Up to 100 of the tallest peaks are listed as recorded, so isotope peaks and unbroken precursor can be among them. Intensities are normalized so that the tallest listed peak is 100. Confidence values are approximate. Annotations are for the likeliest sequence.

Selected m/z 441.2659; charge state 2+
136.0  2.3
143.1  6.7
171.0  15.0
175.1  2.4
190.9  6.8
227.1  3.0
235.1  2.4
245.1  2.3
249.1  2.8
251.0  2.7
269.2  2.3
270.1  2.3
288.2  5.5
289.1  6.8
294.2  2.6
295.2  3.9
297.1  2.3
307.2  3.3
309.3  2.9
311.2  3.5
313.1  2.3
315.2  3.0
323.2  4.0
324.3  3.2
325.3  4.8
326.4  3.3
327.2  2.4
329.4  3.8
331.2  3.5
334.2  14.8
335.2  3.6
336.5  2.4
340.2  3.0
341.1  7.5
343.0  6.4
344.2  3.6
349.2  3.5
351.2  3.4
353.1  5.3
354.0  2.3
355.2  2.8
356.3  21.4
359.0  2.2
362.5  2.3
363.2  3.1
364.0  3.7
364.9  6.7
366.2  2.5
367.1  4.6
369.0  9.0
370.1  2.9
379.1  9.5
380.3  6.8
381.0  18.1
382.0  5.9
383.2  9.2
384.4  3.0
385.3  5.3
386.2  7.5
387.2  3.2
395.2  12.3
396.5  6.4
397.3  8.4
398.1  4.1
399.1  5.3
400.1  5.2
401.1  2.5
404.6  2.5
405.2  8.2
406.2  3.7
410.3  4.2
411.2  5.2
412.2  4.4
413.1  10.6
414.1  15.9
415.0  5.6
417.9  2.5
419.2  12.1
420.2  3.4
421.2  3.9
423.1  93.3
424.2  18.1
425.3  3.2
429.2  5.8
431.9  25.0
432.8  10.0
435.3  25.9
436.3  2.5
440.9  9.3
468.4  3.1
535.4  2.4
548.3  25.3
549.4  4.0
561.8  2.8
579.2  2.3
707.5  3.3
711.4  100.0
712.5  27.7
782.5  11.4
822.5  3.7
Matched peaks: 175.1 y1+ | 288.2 y2+ | 435.3 y3+ | 548.3 y4+ | 711.4 y5+ | 356.3 y5++ | 782.5 y6+ | 171.0 b2+ | 334.2 b3+ | 707.5 b6+ | 429.2 b4-H2O+ | 143.1 a2+ | 136.0 imm(Y) | 436.3 y3+ M+1 | 549.4 y4+ M+1 | 712.5 y5+ M+1
Rank 1: VAYLFIR, 99%
Modifications: none | Molecular formula: C44H68N10O9 | Theoretical neutral mass: 880.5171 Da | Error: +0.2 ppm | Matched intensity: 34% | Cleavages seen: 6 of 6 | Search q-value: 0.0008 | Measured neutral mass: 880.517 Da | Residues the ladder does not order: none

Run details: Proteolysis was carried out with trypsin. Acquisition details: instrument LTQ Orbitrap Velos, fragmentation CID. Fragment m/z values are accurate only to about 0.5.